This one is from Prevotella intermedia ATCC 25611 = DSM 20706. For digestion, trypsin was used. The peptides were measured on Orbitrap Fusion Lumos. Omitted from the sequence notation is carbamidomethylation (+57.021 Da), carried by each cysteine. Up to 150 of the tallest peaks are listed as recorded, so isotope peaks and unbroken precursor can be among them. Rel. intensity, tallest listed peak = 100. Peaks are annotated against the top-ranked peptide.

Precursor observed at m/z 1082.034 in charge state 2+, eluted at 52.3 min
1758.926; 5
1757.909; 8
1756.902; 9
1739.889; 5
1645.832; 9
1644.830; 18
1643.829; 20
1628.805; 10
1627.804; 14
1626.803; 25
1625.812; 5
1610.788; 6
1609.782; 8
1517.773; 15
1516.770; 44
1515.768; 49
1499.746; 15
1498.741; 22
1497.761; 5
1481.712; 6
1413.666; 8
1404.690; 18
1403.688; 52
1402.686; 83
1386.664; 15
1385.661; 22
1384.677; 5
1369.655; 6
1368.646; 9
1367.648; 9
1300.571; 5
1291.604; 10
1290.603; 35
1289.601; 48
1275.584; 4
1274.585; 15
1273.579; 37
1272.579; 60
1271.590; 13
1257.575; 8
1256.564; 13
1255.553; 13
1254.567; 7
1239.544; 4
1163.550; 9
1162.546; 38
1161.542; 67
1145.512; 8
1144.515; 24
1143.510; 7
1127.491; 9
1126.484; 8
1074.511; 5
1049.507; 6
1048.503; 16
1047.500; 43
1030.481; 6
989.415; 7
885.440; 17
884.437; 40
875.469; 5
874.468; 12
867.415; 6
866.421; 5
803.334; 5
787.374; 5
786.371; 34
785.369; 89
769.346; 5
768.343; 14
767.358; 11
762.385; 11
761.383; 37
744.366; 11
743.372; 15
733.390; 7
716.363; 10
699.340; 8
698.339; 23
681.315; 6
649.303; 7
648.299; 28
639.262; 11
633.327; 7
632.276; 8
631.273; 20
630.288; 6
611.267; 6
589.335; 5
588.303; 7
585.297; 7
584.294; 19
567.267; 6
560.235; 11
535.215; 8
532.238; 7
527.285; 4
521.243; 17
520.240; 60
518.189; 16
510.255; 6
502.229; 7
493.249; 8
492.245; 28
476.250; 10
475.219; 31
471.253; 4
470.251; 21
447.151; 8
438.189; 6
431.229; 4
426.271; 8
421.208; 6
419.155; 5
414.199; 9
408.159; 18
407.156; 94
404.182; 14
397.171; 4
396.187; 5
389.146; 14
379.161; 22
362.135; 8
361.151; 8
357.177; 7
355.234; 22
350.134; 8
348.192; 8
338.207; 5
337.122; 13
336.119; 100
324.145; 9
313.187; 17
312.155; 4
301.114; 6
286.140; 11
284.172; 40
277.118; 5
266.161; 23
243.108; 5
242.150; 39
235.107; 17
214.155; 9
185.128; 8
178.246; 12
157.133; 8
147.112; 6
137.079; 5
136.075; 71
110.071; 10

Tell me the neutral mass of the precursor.
Applying (m/z − 1.00728) × 2 yields 2162.053 Da.

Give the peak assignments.
- imm(H), 110.07
- imm(Y), 136.08
- imm(Y) isotope, 137.08
- y1, 147.11
- internal AL-28, 157.13
- internal AL, 185.13
- internal LQ-28, 214.16
- internal YA, 235.11
- internal LQ, 242.15
- internal QN, 243.11
- y2-18, 266.16
- y2, 284.17
- internal ALQ, 313.19
- internal WH, 324.15
- b3, 336.12
- b3 isotope, 337.12
- internal YAL, 348.19
- internal DYA, 350.13
- internal LQL, 355.23
- a4, 379.16
- b4-18, 389.15
- b4, 407.16
- b4 isotope, 408.16
- internal ALQL, 426.27
- internal NWH, 438.19
- y3, 470.25
- y3 isotope, 471.25
- internal YALQ, 476.25
- a5, 492.25
- a5 isotope, 493.25
- b5-18, 502.23
- b5, 520.24
- b5 isotope, 521.24
- y4-17, 567.27
- y4, 584.29
- y4 isotope, 585.30
- b6-18, 630.29
- b6-17, 631.27
- b6-17 isotope, 632.28
- b6, 648.30
- b6 isotope, 649.30
- y5-17, 681.32
- y5, 698.34
- y5 isotope, 699.34
- a7, 733.39
- b7-18, 743.37
- b7, 761.38
- b7 isotope, 762.39
- y6-18, 767.36
- y6-17, 768.34
- y6-17 isotope, 769.35
- y6, 785.37
- y6 isotope, 786.37
- y6 2nd isotope, 787.37
- y7-18, 866.42
- y7-17, 867.42
- b8, 874.47
- b8 isotope, 875.47
- y7, 884.44
- y7 isotope, 885.44
- y8-17, 1030.48
- y8, 1047.50
- y8 isotope, 1048.50
- y8 2nd isotope, 1049.51
- y9-17, 1144.52
- y9-17 isotope, 1145.51
- y9, 1161.54
- y9 isotope, 1162.55
- y9 2nd isotope, 1163.55
- y10-18, 1271.59
- y10-17, 1272.58
- y10-17 isotope, 1273.58
- y10-17 2nd isotope, 1274.59
- y10-17 3rd isotope, 1275.58
- y10, 1289.60
- y10 isotope, 1290.60
- y10 2nd isotope, 1291.60
- y11-18, 1384.68
- y11-17, 1385.66
- y11-17 isotope, 1386.66
- y11, 1402.69
- y11 isotope, 1403.69
- y11 2nd isotope, 1404.69
- y12-18, 1497.76
- y12-17, 1498.74
- y12-17 isotope, 1499.75
- y12, 1515.77
- y12 isotope, 1516.77
- y12 2nd isotope, 1517.77
- y13-18, 1625.81
- y13-17, 1626.80
- y13-17 isotope, 1627.80
- y13-17 2nd isotope, 1628.81
- y13, 1643.83
- y13 isotope, 1644.83
- y13 2nd isotope, 1645.83
- y14-17, 1739.89
- y14, 1756.90
- y14 isotope, 1757.91
- y14 2nd isotope, 1758.93

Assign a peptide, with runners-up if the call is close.
GDYALQLLQNYVSNNWHK (99%)

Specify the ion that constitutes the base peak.
At m/z 336.119: b3, corresponding to the first 3 residues (GDY), charge 1+.

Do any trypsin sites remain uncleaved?
No site was missed.